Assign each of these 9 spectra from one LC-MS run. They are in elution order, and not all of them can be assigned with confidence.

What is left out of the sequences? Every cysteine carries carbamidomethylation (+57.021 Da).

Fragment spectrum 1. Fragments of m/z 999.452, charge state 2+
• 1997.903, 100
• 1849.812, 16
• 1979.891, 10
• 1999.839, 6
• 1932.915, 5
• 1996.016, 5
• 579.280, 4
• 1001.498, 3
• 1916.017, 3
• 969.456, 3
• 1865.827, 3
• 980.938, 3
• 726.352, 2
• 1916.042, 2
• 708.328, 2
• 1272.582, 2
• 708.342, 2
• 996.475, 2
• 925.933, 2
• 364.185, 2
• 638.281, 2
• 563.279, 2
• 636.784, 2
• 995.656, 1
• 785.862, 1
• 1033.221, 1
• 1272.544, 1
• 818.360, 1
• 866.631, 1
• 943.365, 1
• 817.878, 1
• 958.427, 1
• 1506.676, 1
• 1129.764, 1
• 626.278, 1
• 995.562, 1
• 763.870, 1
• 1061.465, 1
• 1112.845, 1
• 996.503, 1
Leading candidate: SYIQSFPNQGHTM(ox)N(deam)ASAK (55%); SYIQSFPNQ(deam)GHTM(ox)NASAK (10%)
Observed mass: 1996.889 Da
Assignments under the best match:
y6: 638.281
y10: 1061.465
y12: 1272.582
y12²⁺: 636.784
y14: 1506.676
y15²⁺: 817.878
b3: 364.185
b5: 579.280
b6: 726.352
b6-H2O: 708.342
p: 1997.903

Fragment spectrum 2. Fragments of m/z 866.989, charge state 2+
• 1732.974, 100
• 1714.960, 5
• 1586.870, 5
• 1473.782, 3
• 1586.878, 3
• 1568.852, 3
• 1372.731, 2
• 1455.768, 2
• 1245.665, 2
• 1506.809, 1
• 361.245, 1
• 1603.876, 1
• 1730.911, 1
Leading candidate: LLNSIT(-h2o)RPGSDHVTLK (10%); LLNS(-h2o)ITRPGSDHVTLK (10%); LLNSITRPGS(-h2o)DHVTLK (10%); LLNSITRPGSD(-h2o)HVTLK (5%)
Observed mass: 1731.963 Da
Assignments under the best match:
y3: 361.245
y14: 1506.809
b13: 1372.731
b14: 1473.782
b15: 1586.870
b14-H2O: 1455.768
b15-H2O: 1568.852
p: 1732.974

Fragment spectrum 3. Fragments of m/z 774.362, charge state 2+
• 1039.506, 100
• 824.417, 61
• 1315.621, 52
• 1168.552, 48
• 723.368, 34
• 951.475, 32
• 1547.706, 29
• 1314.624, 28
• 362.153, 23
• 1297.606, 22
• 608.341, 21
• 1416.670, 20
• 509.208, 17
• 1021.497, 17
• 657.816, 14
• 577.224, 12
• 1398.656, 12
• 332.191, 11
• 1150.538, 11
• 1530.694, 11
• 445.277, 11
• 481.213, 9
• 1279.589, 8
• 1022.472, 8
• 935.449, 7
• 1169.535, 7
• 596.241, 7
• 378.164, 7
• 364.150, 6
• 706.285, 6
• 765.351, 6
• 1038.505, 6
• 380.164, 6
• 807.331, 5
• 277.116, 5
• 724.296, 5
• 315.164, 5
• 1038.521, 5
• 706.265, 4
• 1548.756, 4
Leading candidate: MTFESQTN(deam)YLNAK (99%)
Mods: deamidation on N8 | Elemental formula: C67H102N16O24S | Share of listed intensity explained: 81% | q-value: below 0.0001 | Observed mass: 1546.709 Da
Assignments:
y3: 332.191
y4: 445.277
y5: 608.341
y6: 723.368
y7: 824.417
y9: 1039.506
y10: 1168.552
y11: 1315.621
y12: 1416.670
b3: 380.164
b4: 509.208
b5: 596.241
b6: 724.296
y3-NH3: 315.164
y8-NH3: 935.449
y9-H2O: 1021.497
y9-NH3: 1022.472
y10-H2O: 1150.538
y11-H2O: 1297.606
y12-H2O: 1398.656
b3-H2O: 362.153
b6-H2O: 706.285
b7-H2O: 807.331
a4: 481.213
p-H2O²⁺: 765.351
p: 1547.706
internal-FES: 364.150
internal-TFE: 378.164

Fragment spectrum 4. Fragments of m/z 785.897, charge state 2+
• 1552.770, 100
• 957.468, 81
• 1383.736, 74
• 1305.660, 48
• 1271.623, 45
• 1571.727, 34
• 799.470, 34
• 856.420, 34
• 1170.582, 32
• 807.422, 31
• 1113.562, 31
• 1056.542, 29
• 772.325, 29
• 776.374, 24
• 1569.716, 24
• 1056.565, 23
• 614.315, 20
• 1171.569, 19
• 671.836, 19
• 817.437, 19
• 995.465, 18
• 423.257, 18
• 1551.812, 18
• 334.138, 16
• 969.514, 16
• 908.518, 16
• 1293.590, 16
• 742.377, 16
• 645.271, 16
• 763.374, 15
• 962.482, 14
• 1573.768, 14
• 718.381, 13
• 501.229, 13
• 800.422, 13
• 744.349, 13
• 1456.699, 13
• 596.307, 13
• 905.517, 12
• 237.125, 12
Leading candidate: IDATGGVTNN(deam)GFYLK (90%)
Mods: deamidation on N10 | Elemental formula: C70H107N17O24 | Share of listed intensity explained: 32% | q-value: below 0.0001 | Observed mass: 1569.779 Da
Assignments:
y3: 423.257
y6: 742.377
y7: 856.420
y8: 957.468
y9: 1056.542
y10: 1113.562
y11: 1170.582
y12: 1271.623
y13²⁺: 671.836
b7: 614.315
b7-H2O: 596.307

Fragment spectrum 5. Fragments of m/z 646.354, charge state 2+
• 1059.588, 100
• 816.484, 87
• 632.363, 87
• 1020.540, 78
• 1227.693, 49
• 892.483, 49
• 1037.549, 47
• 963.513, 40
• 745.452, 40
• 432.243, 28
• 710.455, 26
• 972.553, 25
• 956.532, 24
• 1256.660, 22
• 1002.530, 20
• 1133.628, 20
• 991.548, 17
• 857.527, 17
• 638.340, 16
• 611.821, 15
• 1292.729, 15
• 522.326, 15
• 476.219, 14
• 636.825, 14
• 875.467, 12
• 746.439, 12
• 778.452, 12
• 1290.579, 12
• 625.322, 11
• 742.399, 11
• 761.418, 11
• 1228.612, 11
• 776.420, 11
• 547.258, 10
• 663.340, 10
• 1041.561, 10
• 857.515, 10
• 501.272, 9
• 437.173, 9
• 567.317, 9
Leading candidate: ASLGM(ox)AILSN(deam)GLK (95%)
Mods: oxidation on M5 and deamidation on N10 | Elemental formula: C55H98N14O19S | Share of listed intensity explained: 43% | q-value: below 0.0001 | Observed mass: 1290.693 Da
Assignments:
y4: 432.243
y6: 632.363
y7: 745.452
y8: 816.484
y9: 963.513
y10: 1020.540
y11: 1133.628
y11²⁺: 567.317
b5: 476.219
b6: 547.258
y5-H2O: 501.272
y10-H2O: 1002.530

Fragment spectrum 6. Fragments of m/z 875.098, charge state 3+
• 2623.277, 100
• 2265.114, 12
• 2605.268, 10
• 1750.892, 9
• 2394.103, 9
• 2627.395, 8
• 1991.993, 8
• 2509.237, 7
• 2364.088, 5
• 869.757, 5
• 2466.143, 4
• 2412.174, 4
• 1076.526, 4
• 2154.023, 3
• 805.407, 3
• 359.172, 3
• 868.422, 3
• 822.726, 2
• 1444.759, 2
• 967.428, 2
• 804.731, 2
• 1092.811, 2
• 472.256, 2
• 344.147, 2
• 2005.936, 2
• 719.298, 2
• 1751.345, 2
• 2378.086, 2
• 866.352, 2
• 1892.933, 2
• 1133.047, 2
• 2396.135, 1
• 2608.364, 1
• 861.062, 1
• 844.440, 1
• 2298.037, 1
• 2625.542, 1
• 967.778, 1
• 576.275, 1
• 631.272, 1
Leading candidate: NPFICGVDEFKTQDKLN(deam)GSPDLK (75%)
Observed mass: 2622.272 Da
Assignments:
y8: 844.440
y13: 1444.759
y18: 1991.993
y19²⁺: 1076.526
y20: 2265.114
y20²⁺: 1133.047
y21: 2412.174
y21³⁺: 804.731
y22: 2509.237
b3: 359.172
b4: 472.256
b16: 1892.933
b21: 2364.088
p: 2623.277
internal-VDE: 344.147

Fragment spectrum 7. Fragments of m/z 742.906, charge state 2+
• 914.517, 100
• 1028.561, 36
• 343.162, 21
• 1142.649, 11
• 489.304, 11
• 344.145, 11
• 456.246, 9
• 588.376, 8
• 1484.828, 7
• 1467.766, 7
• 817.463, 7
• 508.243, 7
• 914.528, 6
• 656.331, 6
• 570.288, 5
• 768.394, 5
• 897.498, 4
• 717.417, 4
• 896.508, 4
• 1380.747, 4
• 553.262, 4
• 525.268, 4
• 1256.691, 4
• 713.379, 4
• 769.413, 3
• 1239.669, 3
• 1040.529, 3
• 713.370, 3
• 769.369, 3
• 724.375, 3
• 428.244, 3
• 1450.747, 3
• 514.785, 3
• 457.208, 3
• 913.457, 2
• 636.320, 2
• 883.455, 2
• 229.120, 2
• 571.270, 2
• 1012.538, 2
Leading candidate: DLNLNPTQ(deam)VTQIK (65%); DLNLN(deam)PTQVTQIK (30%)
Observed mass: 1483.797 Da
Assignments under the best match:
y4: 489.304
y5: 588.376
y6: 717.417
y10: 1142.649
y11: 1256.691
b2: 229.120
b3: 343.162
b4: 456.246
b5: 570.288
b7: 768.394
y8-H2O: 897.498
y9-NH3: 1012.538
y11-NH3: 1239.669
b5-NH3: 553.262
internal-PTQ(deam)VTQ: 656.331

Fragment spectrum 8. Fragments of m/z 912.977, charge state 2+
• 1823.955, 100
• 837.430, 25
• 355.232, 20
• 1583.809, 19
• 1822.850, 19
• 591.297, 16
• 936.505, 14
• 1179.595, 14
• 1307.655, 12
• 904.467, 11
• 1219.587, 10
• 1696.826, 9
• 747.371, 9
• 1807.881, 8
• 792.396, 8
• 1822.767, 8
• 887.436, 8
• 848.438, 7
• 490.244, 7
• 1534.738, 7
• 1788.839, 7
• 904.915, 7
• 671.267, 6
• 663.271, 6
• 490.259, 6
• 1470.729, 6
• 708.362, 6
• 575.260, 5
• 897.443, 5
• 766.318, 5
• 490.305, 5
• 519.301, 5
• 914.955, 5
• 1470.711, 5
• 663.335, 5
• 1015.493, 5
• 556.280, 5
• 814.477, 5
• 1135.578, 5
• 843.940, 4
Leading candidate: IQLYQNQ(deam)VFVTDEVK (65%); IQLYQN(deam)QVFVTDEVK (30%)
Observed mass: 1823.939 Da
Assignments under the best match:
y4: 490.244
y5: 591.297
y7: 837.430
y8: 936.505
y10: 1179.595
y11: 1307.655
y12: 1470.711
y13: 1583.809
y13²⁺: 792.396
b3: 355.232
b9: 1135.578
p-NH3²⁺: 904.467

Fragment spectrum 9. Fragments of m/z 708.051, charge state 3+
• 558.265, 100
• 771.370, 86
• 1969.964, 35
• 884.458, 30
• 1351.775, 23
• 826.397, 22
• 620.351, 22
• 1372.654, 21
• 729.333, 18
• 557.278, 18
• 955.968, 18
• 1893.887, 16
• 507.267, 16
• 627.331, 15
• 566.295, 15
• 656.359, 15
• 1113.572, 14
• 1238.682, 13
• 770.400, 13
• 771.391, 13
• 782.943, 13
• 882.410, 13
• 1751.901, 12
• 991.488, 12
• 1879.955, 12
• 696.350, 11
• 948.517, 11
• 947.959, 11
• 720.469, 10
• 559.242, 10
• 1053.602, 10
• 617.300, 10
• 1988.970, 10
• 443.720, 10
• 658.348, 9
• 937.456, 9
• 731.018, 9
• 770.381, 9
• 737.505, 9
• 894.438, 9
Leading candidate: IIILGNLGGSNWINVPNN(deam)GR (40%); IIILGNLGGSNWINVPN(deam)NGR (10%); IIILGNLGGSNWIN(deam)VPNNGR (5%)
Observed mass: 2121.131 Da
Assignments under the best match:
y5: 558.265
y7: 771.370
y8: 884.458
b7: 737.505
b12: 1238.682
b13: 1351.775
y16-H2O²⁺: 826.397
b7-NH3: 720.469

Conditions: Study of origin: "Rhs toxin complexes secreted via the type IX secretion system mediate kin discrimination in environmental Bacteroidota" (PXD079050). Organism: Chryseobacterium nematophagum. Conditions of this sample: material: culture supernatant (secreted proteins); genotype: wild type; time: overnight culture; extract: TCA precipitation. Proteins were digested with trypsin. Instrument used: timsTOF HT.